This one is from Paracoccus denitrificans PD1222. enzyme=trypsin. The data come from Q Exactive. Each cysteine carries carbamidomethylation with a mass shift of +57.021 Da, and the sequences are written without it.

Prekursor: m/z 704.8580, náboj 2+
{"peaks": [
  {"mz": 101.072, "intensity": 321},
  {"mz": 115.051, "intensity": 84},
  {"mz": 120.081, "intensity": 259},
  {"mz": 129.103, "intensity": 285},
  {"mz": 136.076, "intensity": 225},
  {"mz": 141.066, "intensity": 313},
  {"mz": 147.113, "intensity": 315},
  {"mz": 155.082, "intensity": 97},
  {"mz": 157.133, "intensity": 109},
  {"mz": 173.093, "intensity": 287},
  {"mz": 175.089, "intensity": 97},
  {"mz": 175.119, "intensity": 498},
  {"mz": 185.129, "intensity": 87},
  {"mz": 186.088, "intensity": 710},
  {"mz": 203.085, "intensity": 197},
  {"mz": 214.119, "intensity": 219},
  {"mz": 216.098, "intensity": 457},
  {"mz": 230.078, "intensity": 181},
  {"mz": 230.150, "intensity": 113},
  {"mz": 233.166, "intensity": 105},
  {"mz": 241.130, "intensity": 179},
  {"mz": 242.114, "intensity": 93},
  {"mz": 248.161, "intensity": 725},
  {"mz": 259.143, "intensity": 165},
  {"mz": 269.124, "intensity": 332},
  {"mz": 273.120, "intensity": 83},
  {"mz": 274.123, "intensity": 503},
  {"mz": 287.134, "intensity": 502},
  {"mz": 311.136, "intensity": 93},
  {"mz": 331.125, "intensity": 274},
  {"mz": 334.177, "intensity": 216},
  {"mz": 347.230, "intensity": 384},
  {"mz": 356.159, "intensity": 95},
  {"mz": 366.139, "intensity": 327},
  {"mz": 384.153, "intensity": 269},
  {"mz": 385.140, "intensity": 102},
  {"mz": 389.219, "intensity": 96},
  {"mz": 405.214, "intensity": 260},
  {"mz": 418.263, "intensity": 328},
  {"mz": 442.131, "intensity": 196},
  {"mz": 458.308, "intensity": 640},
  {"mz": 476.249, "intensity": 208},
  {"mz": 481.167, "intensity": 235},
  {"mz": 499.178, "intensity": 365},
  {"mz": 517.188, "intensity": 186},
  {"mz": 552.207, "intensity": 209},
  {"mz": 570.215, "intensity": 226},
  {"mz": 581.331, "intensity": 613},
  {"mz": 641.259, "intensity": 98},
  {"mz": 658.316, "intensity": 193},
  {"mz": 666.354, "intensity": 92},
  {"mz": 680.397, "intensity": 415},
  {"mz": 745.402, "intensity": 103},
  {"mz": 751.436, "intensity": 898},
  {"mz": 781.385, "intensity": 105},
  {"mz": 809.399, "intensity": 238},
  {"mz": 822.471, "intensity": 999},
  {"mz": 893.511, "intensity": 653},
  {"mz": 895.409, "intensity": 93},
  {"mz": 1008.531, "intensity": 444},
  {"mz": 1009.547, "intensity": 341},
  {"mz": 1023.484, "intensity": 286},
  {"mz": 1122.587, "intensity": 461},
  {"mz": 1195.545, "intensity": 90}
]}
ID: GGATNDAAAVYAVTK, 99%
Modified residues: none; Chemical formula: C60H97N17O22; Calculated mass: 1407.6994 Da; Share of listed intensity explained: 63%; Organism: Paracoccus denitrificans; Order not shown by the fragments: none
Peak annotations:
147.113 → y1
248.161 → y2
347.230 → y3
418.263 → y4
581.331 → y5
680.397 → y6
751.436 → y7
822.471 → y8
893.511 → y9
1008.531 → y10
1122.587 → y11
115.051 → b2
186.088 → b3
287.134 → b4
129.103 → y1-18
230.150 → y2-18
269.124 → b4-18
384.153 → b5-17
499.178 → b6-17
570.215 → b7-17
641.259 → b8-17
259.143 → a4
155.082 → int AT-18
173.093 → int AT
214.119 → int AAA
216.098 → int TN
230.078 → int ND
331.125 → int TND
334.177 → int AVY
405.214 → int AAVY
136.076 → imm. Y
Probably co-isolated: MAAIQNDYSVAAR (2+, m/z 705.35): y1 175.119, b2 203.085, b3 274.123, y6 666.354, y7 781.385, y9 1023.484